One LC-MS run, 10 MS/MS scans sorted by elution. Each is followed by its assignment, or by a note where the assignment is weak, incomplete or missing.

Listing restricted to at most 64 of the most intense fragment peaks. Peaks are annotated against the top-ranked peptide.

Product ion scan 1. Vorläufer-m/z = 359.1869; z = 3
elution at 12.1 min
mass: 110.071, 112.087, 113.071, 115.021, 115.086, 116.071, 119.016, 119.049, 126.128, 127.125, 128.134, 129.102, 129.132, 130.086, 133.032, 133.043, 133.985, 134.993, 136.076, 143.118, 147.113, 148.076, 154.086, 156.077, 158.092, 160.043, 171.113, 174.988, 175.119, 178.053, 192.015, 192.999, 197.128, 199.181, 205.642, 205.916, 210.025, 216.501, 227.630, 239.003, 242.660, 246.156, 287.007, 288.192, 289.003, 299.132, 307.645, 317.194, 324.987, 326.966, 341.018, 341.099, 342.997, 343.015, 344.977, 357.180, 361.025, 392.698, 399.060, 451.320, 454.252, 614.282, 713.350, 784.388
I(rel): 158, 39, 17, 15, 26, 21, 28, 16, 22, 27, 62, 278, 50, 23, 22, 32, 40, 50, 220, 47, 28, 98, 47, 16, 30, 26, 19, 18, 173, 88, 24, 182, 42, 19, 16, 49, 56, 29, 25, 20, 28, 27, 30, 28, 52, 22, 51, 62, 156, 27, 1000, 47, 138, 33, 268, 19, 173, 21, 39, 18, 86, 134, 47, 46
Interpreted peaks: y1 = 175.12; y2 = 246.16; y3 = 317.19; y4 = 454.25; y4(2+) = 227.63; y5 = 614.28; y5(2+) = 307.65; y6 = 713.35; y6(2+) = 357.18; y7 = 784.39; y7(2+) = 392.70; y1-NH3 = 158.09; y5-NH3(2+) = 299.13; imm H = 110.07; imm R-NH3 = 112.09; imm C(cam) = 133.04; imm Y = 136.08
First choice: YKAVC[Carbamidomethyl]HAAR, probability 99%
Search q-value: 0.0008
Protein match: Target of EGR1 protein 1 (Toe1, Q9D2E2)
Order not fixed by the main ion series: Y1-K2

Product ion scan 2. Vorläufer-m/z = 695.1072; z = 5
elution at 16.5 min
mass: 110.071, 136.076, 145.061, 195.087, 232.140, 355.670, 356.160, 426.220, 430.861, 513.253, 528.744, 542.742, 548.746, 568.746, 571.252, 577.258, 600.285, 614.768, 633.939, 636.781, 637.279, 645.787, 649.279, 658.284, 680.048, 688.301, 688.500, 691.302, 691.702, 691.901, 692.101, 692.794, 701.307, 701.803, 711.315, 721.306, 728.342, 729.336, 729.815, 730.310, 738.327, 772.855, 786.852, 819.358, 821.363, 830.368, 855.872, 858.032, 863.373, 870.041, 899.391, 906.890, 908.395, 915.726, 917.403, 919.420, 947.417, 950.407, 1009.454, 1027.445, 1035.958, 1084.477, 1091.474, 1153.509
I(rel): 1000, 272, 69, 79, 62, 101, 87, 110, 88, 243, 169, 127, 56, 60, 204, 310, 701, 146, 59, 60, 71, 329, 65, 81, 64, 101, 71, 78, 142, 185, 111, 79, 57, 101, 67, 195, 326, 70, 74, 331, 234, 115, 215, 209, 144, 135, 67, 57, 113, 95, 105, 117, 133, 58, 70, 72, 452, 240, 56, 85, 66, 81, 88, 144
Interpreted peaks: y2 = 232.14; y4 = 426.22; y5 = 513.25; y6 = 600.29; y7 = 728.34; y10 = 1009.45; y11(2+) = 548.75; y12 = 1153.51; y12(2+) = 577.26; y13(2+) = 645.79; y13(3+) = 430.86; y15(2+) = 738.33; y17(2+) = 863.37; y18(2+) = 906.89; y19(2+) = 950.41; y19(3+) = 633.94; b2 = 145.06; b8 = 819.36; b9 = 947.42; b10 = 1084.48; b10(2+) = 542.74; b11(2+) = 571.25; b12(2+) = 614.77; b13(2+) = 658.28; b14(2+) = 701.80; b15(2+) = 730.31; b16(2+) = 786.85; b17(2+) = 830.37; b19(2+) = 917.40; b21(2+) = 1027.45; b22(2+) = 1091.47; y7-NH3 = 711.32; y7-H2O(2+) = 355.67; y7-NH3(2+) = 356.16; y12-NH3(2+) = 568.75; y13-H2O(2+) = 636.78; y13-NH3(2+) = 637.28; y14-NH3(2+) = 701.31; y15-NH3(2+) = 729.82; b13-H2O(2+) = 649.28; b14-H2O(2+) = 692.79; b15-H2O(2+) = 721.31; b17-H2O(2+) = 821.36; b19-H2O(2+) = 908.40; a9 = 919.42; prec-NH3(5+) = 691.70; internal HG = 195.09; imm H = 110.07; imm Y = 136.08; prec-NH3(5+) iso1 = 691.90; prec-NH3(5+) iso2 = 692.10
First choice: SGQSSRSEQHGSSSGLSSSYGQHGSGSHQSSGHGR, probability 99%
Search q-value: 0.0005
Protein match: Hornerin (HRNR, Q86YZ3)
Order not fixed by the main ion series: S1-G2, Q3-E8, G26-H28, G32-H33, G34-R35

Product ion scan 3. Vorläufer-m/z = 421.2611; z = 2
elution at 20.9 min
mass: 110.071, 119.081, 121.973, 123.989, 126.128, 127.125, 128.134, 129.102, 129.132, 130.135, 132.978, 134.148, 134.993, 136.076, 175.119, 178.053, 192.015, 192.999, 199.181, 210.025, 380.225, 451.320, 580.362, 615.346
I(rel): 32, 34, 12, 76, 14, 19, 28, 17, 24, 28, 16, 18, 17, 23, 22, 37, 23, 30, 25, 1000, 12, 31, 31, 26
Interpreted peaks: y6 = 615.35; y1-H2O = 129.10; a2 = 199.18
First choice: LIAGPDKK, probability 60%

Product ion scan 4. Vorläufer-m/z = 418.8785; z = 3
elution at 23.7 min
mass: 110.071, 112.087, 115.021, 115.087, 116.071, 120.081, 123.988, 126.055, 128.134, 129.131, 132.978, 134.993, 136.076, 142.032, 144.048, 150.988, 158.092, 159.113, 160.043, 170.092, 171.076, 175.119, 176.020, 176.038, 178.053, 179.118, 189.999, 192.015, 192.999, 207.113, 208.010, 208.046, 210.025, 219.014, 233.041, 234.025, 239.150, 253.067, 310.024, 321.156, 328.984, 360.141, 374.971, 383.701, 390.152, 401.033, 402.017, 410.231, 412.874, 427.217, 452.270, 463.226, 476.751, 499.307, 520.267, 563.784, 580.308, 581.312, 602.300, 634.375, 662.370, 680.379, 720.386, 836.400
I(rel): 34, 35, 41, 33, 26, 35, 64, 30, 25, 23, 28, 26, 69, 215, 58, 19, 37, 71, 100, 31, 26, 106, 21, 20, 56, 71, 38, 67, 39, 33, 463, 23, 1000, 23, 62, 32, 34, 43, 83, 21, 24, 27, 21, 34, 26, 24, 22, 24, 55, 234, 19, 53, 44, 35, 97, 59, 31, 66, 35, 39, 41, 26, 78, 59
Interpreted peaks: y1 = 175.12; y5 = 463.23; y7(2+) = 383.70; y8(2+) = 427.22; y9(2+) = 476.75; y10(2+) = 520.27; y11(2+) = 563.78; y1-NH3 = 158.09; y6-NH3 = 602.30; y8-NH3 = 836.40; prec-H2O(3+) = 412.87; imm R-NH3 = 112.09; imm F = 120.08
First choice: QSSVSFRSGGSR, probability 99%
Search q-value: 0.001
Order not fixed by the main ion series: F6-R7, S8-S11

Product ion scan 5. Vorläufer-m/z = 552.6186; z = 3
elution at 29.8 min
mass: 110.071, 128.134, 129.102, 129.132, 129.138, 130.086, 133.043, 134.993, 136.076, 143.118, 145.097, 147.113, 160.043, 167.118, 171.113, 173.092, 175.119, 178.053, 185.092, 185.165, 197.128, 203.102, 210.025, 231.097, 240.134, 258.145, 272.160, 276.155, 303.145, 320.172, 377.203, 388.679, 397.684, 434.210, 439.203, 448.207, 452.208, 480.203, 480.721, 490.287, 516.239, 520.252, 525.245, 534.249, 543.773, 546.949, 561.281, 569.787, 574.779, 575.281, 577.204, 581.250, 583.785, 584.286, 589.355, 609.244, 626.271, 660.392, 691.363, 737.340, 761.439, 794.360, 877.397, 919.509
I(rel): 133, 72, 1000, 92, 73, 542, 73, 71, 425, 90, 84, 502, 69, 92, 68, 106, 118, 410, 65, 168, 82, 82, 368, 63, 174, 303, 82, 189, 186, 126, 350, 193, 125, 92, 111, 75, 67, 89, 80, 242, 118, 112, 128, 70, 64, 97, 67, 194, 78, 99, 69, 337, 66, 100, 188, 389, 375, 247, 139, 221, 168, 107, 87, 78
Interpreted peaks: y1 = 147.11; y2 = 276.16; y3 = 377.20; y4 = 490.29; y5 = 589.36; y6 = 660.39; y7 = 761.44; y9 = 919.51; b2 = 320.17; b3 = 480.20; b4 = 609.24; b5 = 737.34; b6 = 794.36; b6(2+) = 397.68; b7(2+) = 448.21; b9(2+) = 534.25; b10(2+) = 583.79; y1-H2O = 129.10; y1-NH3 = 130.09; y2-H2O = 258.15; b2-NH3 = 303.15; b6-H2O(2+) = 388.68; b7-H2O = 877.40; b7-H2O(2+) = 439.20; b9-H2O(2+) = 525.25; b10-H2O(2+) = 574.78; a3 = 452.21; a4 = 581.25; internal AV-CO = 143.12; internal TA-CO = 145.10; internal AV = 171.11; internal TA = 173.09; internal TT-H2O = 185.09; internal TT = 203.10; internal TE = 231.10; internal TAV = 272.16; imm C(cam) = 133.04; imm Y = 136.08; b10-H2O(2+) iso1 = 575.28
First choice: YRC[Carbamidomethyl]EKGTTAVLTEK, probability 99%
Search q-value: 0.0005
Protein match: Proteasome subunit beta type-7 (Psmb7, P70195)
Order not fixed by the main ion series: Y1-R2

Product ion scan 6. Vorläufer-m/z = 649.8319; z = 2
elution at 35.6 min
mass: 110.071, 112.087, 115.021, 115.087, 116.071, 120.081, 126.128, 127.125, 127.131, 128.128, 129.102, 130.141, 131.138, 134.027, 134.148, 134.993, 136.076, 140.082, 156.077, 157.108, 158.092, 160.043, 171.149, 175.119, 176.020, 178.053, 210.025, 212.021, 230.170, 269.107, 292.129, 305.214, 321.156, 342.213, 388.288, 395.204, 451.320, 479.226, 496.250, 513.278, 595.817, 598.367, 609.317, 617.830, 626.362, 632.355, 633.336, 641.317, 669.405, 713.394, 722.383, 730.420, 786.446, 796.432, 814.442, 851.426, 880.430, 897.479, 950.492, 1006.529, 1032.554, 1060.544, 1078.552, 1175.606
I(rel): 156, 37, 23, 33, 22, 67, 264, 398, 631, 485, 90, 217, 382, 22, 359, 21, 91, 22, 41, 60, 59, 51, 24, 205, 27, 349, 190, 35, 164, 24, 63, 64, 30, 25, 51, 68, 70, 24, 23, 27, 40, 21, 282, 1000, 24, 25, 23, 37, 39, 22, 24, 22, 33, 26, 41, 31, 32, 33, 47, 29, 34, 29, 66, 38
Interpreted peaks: y1 = 175.12; b4 = 513.28; b5 = 626.36; b6 = 713.39; b7 = 814.44; y1-H2O = 157.11; y1-NH3 = 158.09; y2-NH3 = 321.16; y6-CH4SO = 722.38; y7-CH4SO = 851.43; y8-CH4SO = 950.49; y9-CH4SO = 1078.55; b4-NH3 = 496.25; b7-H2O = 796.43; b8-CH4SO = 897.48; b9-CH4SO = 1060.54; a5 = 598.37; a7 = 786.45; prec-CH4SO(2+) = 617.83; prec-NH3(2+) = 641.32; imm R-NH3 = 112.09; imm Y = 136.08
First choice: RQVELSTM[Oxidation]YR, probability 90%
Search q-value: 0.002
Protein match: Glutamate receptor ionotropic, NMDA 1 (Grin1, P35438)
Order not fixed by the main ion series: R1-E4, M8-Y9

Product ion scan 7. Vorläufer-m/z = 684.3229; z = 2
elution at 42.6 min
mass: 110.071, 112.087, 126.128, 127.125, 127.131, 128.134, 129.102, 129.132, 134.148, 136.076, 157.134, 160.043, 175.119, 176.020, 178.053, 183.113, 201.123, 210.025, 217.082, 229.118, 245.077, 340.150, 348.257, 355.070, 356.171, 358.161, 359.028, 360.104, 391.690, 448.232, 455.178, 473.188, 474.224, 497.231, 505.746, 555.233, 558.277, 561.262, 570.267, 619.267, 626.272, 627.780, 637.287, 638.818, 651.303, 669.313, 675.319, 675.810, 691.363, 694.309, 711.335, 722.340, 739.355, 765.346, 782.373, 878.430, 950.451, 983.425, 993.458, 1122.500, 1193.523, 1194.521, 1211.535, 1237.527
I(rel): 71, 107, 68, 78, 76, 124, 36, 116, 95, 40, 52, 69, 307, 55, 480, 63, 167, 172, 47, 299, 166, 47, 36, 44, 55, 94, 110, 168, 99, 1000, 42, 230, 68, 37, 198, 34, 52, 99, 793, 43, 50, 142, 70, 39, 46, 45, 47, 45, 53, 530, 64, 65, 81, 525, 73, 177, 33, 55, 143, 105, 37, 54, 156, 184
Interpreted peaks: y1 = 175.12; y5 = 711.34; y5(2+) = 356.17; y6 = 782.37; y6(2+) = 391.69; y7(2+) = 448.23; y8(2+) = 505.75; y9(2+) = 570.27; y10(2+) = 627.78; b2 = 229.12; b3 = 358.16; b4 = 473.19; b10 = 1193.52; y3-NH3 = 474.22; y4-NH3 = 637.29; y5-NH3 = 694.31; y6-NH3 = 765.35; y7-NH3 = 878.43; y8-NH3 = 993.46; y8-NH3(2+) = 497.23; y9-NH3 = 1122.50; y9-H2O(2+) = 561.26; y10-NH3 = 1237.53; y10-NH3(2+) = 619.27; b3-H2O = 340.15; b4-H2O = 455.18; a2 = 201.12; prec-H2O(2+) = 675.32; prec-NH3(2+) = 675.81; internal DE-CO = 217.08; internal DE = 245.08; internal DED = 360.10; imm R-NH3 = 112.09; imm Y = 136.08
First choice: LDEDLAGYC[Carbamidomethyl]RR, probability 99%
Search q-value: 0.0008
Protein match: 2',3'-cyclic-nucleotide 3'-phosphodiesterase (Cnp, P16330)
Order not fixed by the main ion series: G7-R10

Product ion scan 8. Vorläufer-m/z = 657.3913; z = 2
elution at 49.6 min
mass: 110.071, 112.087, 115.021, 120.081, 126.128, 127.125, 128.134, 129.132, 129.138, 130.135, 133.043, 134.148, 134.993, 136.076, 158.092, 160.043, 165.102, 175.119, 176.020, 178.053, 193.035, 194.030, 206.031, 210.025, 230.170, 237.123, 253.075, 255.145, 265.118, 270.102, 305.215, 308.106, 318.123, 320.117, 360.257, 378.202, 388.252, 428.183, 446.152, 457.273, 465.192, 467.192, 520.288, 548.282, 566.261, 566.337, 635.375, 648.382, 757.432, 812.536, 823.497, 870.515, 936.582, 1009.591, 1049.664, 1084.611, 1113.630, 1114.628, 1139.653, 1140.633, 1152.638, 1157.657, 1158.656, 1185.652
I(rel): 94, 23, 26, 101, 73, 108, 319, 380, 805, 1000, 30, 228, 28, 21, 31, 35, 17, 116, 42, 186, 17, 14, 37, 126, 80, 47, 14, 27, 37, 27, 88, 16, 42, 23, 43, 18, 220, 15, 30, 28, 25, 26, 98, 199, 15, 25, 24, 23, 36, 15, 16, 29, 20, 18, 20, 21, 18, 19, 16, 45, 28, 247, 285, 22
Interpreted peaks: y1 = 175.12; y7 = 757.43; y8 = 870.52; b11 = 1139.65; y1-NH3 = 158.09; y9-NH3 = 1009.59; b8-NH3 = 823.50; prec-H2O(2+) = 648.38; imm R-NH3 = 112.09
First choice: STVRIGLIQGNR, probability 90%
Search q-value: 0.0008
Protein match: ATP-dependent 6-phosphofructokinase, muscle type (Pfkm, P47857)
Order not fixed by the main ion series: S1-R4, G6-N11

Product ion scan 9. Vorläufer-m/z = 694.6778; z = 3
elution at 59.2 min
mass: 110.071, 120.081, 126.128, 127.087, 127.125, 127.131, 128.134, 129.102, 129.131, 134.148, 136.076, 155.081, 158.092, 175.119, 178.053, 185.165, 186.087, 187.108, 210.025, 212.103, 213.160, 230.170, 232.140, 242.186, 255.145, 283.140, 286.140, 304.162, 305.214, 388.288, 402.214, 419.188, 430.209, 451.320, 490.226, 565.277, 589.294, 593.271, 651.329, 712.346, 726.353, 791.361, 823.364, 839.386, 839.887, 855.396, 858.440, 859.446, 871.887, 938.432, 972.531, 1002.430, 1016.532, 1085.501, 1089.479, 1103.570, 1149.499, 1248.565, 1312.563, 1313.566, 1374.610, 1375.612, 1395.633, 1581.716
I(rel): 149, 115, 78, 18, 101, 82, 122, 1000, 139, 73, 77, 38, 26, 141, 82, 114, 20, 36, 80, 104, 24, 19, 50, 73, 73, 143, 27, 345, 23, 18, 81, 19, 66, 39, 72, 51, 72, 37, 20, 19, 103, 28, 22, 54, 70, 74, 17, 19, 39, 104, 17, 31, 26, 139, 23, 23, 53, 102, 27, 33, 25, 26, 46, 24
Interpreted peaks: y1 = 175.12; y2 = 304.16; y3 = 419.19; y4 = 490.23; y5 = 589.29; y6 = 726.35; y7 = 855.40; y8 = 1002.43; y9 = 1149.50; y10 = 1312.56; b2 = 213.16; y1-NH3 = 158.09; y8-CH4SO = 938.43; y9-CH4SO = 1085.50; y10-CH4SO = 1248.57; y11-CH4SO = 1395.63; a2 = 185.17; internal GGA = 186.09; internal PGG = 212.10; internal PGGA = 283.14; internal VAD = 286.14; internal PGGAF = 430.21; internal PGGAFY = 593.27; imm H = 110.07; imm F = 120.08; imm Y = 136.08; y10 iso1 = 1313.57
First choice: VLKPGGAFYFM[Oxidation]EHVADER, probability 99%
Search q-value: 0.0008
Protein match: UbiE1 (Tmt1a, Q1XG79)
Order not fixed by the main ion series: V1-L2, K3-F8

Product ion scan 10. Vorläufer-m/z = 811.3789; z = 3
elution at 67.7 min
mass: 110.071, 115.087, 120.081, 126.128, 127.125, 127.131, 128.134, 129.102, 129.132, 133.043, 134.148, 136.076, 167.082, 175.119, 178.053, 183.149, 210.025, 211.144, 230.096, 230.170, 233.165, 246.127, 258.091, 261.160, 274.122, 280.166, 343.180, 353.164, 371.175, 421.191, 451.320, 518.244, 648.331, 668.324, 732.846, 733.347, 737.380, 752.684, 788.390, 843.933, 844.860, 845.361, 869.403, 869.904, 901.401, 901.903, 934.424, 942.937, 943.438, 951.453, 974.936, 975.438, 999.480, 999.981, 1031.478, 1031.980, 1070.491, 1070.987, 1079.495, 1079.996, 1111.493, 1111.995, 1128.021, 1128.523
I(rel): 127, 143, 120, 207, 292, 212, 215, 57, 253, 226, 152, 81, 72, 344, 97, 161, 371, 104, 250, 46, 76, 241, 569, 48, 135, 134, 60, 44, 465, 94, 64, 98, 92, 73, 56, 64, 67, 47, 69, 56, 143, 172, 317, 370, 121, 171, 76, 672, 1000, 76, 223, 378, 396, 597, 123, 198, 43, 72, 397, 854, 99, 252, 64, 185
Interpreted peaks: y1 = 175.12; y6 = 648.33; y14(2+) = 844.86; y15(2+) = 901.40; y16(2+) = 974.94; y17(2+) = 1031.48; y18(2+) = 1111.49; b2 = 211.14; b3 = 371.18; y8-CH4SO = 788.39; y9-CH4SO = 951.45; y15-CH4SO(2+) = 869.40; y16-CH4SO(2+) = 942.94; y17-CH4SO(2+) = 999.48; y18-CH4SO(2+) = 1079.50; b3-H2O = 353.16; a2 = 183.15; a3 = 343.18; imm F = 120.08; imm C(cam) = 133.04; imm Y = 136.08; y14(2+) iso1 = 845.36; y15-CH4SO(2+) iso1 = 869.90; y15(2+) iso1 = 901.90; y16-CH4SO(2+) iso1 = 943.44; y16(2+) iso1 = 975.44; y17-CH4SO(2+) iso1 = 999.98; y17(2+) iso1 = 1031.98; y18-CH4SO(2+) iso1 = 1080.00; y18(2+) iso1 = 1112.00
First choice: LPC[Carbamidomethyl]IFIC[Carbamidomethyl]ENNRYGM[Oxidation]GTSVER, probability 90%
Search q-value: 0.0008
Protein match: Pyruvate dehydrogenase E1 component subunit alpha, somatic form, mitochondrial (Pdha1, P35486)
Order not fixed by the main ion series: L1-P2, C7-M14, G15-E19

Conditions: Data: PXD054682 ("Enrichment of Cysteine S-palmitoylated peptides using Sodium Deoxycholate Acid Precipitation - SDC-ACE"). Species listed for the study: Acyrthosiphon pisum and Mus musculus. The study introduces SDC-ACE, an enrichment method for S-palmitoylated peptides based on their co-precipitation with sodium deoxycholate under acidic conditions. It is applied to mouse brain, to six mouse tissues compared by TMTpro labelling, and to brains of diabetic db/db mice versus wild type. Sample details: material: tissue membrane protein fraction (pooled TMT mix of six tissues); tmt channels: kidney, heart, brain, liver, brown adipose tissue, white adipose tissue (2 replicates each), tissue mixture; extract: SDC-ACE enriched de-palmitoylated peptides; method: TMTpro labelling, high pH RP fractionation, Orbitrap Exploris 480, HCD; fraction: high pH fraction 03. Cleavage enzyme: trypsin. Fragmentation: HCD.